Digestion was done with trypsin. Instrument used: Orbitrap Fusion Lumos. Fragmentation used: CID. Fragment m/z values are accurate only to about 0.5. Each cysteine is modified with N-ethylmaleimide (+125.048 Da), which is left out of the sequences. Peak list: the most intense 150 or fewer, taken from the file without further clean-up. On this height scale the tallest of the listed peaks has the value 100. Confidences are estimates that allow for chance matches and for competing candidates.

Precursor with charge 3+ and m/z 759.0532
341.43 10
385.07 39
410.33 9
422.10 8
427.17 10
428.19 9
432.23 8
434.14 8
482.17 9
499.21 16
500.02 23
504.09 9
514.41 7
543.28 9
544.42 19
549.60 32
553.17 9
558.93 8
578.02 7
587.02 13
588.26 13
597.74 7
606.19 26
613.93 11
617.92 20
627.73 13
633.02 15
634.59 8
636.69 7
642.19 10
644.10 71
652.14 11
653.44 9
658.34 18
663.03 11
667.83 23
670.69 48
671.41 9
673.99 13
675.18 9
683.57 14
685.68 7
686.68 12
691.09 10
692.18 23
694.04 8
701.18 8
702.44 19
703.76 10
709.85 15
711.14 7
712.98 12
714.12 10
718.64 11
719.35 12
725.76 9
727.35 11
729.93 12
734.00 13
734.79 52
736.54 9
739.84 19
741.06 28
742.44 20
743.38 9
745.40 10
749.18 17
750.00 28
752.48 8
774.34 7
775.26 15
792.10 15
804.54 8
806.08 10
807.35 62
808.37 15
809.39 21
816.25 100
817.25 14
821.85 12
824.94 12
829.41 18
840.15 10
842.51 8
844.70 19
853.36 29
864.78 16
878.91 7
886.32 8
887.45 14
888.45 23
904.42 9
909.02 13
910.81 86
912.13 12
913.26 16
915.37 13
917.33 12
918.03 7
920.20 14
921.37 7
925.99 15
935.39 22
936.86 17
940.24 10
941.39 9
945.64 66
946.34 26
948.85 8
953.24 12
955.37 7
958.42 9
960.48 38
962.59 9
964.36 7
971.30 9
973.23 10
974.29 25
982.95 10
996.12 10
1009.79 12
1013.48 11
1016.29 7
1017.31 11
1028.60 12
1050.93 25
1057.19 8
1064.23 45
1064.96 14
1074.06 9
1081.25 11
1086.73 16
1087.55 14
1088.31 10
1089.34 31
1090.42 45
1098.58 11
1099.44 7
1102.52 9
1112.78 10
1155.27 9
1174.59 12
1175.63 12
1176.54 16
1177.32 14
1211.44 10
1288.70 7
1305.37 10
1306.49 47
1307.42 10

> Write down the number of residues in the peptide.
Peptide length = 21 residues.

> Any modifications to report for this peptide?
No, there is none to report.

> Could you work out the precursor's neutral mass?
Applying (m/z − 1.00728) × 3 yields 2274.138 Da.

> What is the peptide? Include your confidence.
1. RLGNAVDPFGAIEQYGSDPLR (confidence 0.99)

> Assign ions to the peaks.
385.07 = y3, 500.02 = y4, 514.41 = b10++, 549.60 = b11++, 587.02 = y5, 606.19 = b12++, 644.10 = y6, 670.69 = b13++, 734.79 = b14++, 775.26 = y14++, 807.35 = y7, 808.37 = y7 isotope, 816.25 = b15++, 844.70 = b16++, 888.45 = b17++, 918.03 = y17++, 935.39 = y8, 945.64 = b18++, 1050.93 = b20++ or y20-H2O++, 1064.23 = y9, 1211.44 = b12, 1305.37 = y12

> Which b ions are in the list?
b10, b11, b12, b13, b14, b15, b16, b17 and b18.